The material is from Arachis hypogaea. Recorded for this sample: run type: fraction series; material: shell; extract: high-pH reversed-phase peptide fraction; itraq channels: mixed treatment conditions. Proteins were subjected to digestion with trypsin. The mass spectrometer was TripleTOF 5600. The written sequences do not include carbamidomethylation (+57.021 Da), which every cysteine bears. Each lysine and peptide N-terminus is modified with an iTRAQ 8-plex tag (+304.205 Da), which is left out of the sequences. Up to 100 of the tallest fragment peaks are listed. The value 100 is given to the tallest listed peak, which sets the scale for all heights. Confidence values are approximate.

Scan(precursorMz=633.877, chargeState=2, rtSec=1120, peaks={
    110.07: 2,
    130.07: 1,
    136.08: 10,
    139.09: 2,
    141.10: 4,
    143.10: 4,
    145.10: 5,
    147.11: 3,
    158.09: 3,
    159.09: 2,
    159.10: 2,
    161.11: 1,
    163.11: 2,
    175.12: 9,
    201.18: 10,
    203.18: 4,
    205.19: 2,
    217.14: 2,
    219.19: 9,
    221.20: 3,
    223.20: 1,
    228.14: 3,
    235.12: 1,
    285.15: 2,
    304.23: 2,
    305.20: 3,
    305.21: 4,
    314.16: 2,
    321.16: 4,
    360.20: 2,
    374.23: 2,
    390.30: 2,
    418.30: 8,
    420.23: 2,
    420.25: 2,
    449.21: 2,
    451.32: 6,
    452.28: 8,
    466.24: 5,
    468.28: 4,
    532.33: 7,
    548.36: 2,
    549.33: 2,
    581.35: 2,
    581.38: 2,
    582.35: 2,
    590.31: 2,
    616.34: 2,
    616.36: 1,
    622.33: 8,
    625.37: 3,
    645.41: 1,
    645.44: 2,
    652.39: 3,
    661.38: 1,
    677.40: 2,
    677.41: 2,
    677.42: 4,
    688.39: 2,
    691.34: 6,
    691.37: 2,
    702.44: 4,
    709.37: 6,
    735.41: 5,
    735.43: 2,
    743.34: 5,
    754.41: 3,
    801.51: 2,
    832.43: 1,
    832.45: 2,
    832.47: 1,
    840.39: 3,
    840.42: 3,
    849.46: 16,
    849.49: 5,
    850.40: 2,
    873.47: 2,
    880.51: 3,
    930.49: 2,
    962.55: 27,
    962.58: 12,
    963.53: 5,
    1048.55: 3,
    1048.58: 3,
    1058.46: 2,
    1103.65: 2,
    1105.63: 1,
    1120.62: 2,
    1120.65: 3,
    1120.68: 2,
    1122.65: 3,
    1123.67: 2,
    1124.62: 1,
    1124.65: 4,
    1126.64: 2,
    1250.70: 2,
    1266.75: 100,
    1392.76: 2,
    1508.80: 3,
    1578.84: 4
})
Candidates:
1. LNLGVGAYR (0.99)
Modifications: only the fixed ones; Formula: C50[13C]7H95N16[15N]O15; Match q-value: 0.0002; Order not fixed by the main ion series: G6-Y8
Assigned peaks: 136.08 [immonium Y] | 158.09 [y1-NH3] | 175.12 [y1] | 305.21 [cleaved tag] | 321.16 [y2-NH3] | 390.30 [a1] | 418.30 [b1] | 449.21 [y4-NH3] | 466.24 [y4] | 532.33 [b2] | 622.33 [y6] | 625.37 [precursor-NH3++] | 645.44 [b3] | 702.44 [b4] | 735.41 [y7] | 801.51 [b5] | 832.43 [y8-NH3] | 849.46 [y8] | 1266.75 [precursor]